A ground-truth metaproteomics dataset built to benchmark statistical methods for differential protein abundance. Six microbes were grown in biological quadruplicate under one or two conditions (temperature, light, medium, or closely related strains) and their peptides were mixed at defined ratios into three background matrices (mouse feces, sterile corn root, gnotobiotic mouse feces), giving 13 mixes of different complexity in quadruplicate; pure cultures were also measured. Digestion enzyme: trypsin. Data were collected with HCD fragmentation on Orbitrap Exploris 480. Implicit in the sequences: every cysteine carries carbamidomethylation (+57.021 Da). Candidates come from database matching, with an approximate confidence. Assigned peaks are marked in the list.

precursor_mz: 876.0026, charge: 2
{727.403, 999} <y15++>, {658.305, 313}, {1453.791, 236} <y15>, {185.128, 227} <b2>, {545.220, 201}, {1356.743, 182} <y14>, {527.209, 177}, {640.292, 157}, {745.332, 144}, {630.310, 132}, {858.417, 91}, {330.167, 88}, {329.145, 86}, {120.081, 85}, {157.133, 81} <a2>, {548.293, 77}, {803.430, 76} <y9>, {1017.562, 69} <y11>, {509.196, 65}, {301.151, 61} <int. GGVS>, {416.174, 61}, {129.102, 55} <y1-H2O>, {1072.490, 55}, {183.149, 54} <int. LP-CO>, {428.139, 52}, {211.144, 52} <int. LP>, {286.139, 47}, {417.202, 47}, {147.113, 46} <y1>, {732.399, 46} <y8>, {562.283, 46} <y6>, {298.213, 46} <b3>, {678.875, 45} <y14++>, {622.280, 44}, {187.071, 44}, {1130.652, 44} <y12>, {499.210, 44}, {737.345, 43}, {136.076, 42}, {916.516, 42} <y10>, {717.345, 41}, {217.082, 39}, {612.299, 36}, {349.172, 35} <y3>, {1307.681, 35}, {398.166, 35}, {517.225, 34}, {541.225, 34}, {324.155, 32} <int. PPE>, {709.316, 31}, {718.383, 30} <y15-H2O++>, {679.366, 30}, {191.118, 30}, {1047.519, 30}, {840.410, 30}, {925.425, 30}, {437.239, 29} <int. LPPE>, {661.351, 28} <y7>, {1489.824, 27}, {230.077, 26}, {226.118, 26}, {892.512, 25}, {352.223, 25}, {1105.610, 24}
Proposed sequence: AILPPELTIAAVGGVSDK (0.99)
Mods: none
Chemical formula: C79H135N19O25
Theoretical neutral mass: 1749.9877 Da
Matched intensity: 49%
Bond coverage: 12 of 17
Residues the ladder does not order: A1-I2, P5-E6, G13-V15, S16-D17